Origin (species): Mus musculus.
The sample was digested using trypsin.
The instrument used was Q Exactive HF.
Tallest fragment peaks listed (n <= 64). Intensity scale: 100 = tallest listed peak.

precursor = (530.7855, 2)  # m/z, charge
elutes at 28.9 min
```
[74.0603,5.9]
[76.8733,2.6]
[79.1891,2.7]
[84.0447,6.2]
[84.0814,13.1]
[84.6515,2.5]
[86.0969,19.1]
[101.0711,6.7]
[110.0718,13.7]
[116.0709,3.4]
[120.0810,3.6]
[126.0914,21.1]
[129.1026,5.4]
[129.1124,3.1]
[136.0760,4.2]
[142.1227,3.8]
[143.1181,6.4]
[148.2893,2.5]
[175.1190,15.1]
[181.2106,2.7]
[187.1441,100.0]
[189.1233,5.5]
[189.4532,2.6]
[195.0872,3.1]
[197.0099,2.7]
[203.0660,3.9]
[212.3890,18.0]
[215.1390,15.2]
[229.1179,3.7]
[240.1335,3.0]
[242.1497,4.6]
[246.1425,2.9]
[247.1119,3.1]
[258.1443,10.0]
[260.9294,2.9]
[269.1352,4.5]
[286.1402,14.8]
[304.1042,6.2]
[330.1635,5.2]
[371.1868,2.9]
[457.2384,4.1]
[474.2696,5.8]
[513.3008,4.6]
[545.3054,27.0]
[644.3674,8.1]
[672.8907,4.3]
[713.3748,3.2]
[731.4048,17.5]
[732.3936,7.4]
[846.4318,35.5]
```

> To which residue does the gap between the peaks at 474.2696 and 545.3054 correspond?
Between the peaks lies a gap of 71.0358, matching alanine (A), for which the residue mass is 71.0371.

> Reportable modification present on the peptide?
Yes. To be listed: acetylation on K7.

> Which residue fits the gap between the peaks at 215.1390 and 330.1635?
The gap is 115.0245, which matches aspartate (D), residue mass 115.0269.

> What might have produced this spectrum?
1. TLDSVAK[+42.0106]ER | very high

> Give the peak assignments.
ion	m/z
y1 +R	175.1190
y3 +K[+42.0106]E	474.2696
y4 +A	545.3054
y5 +V	644.3674
y6 +S	731.4048
y7 +D	846.4318
b2 +TL	215.1390
b3 +D	330.1635
y3-NH3	457.2384
a1	74.0603
a2	187.1441
internal-DS	203.0660
internal-LD	229.1179
internal-SVA-H2O	240.1335
internal-AK[+42.0106]	242.1497
internal-SVA	258.1443
E-H2O immonium	84.0447
L/I immonium	86.0969
K(ac)-NH3 immonium	126.0914
R immonium	129.1124
K(ac) immonium	143.1181

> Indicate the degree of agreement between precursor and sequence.
Theory gives m/z 530.7853; the error is then +0.4 ppm.

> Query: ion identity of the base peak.
mz=187.1441; ion=a2; description=the first 2 residues (TL), charge 1+, minus CO

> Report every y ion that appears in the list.
y1, y3, y4, y5, y6 and y7.

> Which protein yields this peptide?
Prelamin-A/C (Lmna, P48678), residues 91 to 99.